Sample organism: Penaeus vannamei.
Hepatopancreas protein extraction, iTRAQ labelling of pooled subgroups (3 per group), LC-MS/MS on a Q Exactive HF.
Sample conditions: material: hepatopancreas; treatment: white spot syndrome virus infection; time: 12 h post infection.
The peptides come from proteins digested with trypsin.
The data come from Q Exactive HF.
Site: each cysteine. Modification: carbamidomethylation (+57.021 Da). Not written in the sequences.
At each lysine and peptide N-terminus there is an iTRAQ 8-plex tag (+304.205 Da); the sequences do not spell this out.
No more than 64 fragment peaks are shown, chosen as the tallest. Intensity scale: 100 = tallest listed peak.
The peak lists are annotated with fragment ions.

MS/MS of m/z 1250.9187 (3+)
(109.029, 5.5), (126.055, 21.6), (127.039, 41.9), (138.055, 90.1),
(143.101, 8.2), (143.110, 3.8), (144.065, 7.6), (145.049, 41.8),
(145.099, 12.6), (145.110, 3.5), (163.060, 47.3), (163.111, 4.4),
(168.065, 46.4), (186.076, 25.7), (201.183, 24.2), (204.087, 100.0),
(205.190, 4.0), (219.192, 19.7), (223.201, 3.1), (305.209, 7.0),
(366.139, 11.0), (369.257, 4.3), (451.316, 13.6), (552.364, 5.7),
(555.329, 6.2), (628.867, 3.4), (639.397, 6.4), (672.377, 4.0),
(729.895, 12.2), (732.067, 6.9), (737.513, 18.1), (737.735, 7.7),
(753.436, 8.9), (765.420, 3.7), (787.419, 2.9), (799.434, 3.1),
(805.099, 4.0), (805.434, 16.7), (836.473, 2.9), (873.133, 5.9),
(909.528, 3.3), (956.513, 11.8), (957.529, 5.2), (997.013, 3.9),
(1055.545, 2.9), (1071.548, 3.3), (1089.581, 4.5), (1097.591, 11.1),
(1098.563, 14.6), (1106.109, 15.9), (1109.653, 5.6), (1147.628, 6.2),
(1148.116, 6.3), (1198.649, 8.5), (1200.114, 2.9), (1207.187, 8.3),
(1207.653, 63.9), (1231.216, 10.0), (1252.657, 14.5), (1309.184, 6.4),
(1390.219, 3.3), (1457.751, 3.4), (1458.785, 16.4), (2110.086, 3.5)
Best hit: no reliable match
Precursor neutral mass: 3749.734 Da